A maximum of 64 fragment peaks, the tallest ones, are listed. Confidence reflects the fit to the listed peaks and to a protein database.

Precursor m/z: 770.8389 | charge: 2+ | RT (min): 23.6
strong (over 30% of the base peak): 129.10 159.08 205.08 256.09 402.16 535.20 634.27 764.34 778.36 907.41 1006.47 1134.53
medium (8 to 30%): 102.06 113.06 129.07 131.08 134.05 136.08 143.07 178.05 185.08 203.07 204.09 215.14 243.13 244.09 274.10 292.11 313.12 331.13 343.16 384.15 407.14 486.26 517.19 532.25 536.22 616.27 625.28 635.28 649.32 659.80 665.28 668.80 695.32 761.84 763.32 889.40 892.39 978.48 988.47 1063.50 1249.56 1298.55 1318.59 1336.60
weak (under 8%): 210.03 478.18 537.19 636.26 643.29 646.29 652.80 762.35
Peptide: LEKDYEEVGADSAD, probability 0.99
Mods: none | Intensity explained: 71% | Bond coverage: 11 of 13 | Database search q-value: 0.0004 | Protein match: Tubulin alpha-1C chain (TUBA1C, Q9BQE3) | Neutral mass: 1539.663 Da
Ions assigned:
b(8): 1006.47
b(7): 907.41
y(2): 205.08
y(6): 535.20
internal-SA: 159.08
b(6): 778.36
y(7): 634.27
b(10): 1134.53
b(11): 1249.56
b(12)-H2O++: 659.80
y(3): 292.11
b(12)++: 668.80
internal-GADS: 331.13
b(9): 1063.50
b(11)++: 625.28
internal-GAD: 244.09
b(5): 649.32
y(1): 134.05
y(3)-H2O: 274.10
a(2): 215.14
b(2): 243.13
y(4): 407.14
b(12): 1336.60
y(6)-H2O: 517.19
Y immonium: 136.08
b(4): 486.26
b(8)-H2O: 988.47
internal-DS: 203.07
precursor-H2O++: 761.84
internal-SA-CO: 131.08
internal-GA: 129.07
a(8): 978.48
internal-VGAD: 343.16
b(9)++: 532.25
y(12): 1298.55
E immonium: 102.06
b(7)-H2O: 889.40
b(12)-H2O: 1318.59
internal-DYEE: 537.19
y(5): 478.18

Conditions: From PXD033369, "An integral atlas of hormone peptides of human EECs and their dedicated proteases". Derived from Homo sapiens. The sample: genotype: wild type. Digestion protocol: none (no protease). Recorded on Orbitrap Exploris 480.